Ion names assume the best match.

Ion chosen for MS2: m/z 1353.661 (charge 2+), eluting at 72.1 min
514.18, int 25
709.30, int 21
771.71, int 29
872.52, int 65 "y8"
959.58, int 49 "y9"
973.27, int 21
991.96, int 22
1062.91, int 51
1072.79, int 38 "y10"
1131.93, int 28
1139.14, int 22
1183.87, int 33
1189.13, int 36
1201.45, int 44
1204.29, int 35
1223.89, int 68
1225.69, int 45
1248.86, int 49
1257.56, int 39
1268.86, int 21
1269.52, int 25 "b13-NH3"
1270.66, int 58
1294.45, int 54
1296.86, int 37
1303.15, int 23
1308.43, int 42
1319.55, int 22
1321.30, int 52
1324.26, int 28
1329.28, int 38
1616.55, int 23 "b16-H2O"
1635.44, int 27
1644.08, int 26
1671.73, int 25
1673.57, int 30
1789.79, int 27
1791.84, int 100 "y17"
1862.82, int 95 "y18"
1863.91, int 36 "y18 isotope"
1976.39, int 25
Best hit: C(+57.02)GDADVIIAGGQENM(+15.99)SLSPYVLPGAR
Estimated probability: 60%
Observed mass: 2705.307 Da

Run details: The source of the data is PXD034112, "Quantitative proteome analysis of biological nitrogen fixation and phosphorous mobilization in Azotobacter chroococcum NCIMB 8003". Sample conditions: organism: Azotobacter chroococcum; strain: NCIMB 8003; material: cells. Digestion enzyme: trypsin. Spectra were acquired by CID fragmentation; the instrument was Orbitrap Fusion. Expect fragment mass errors of up to 0.5 m/z.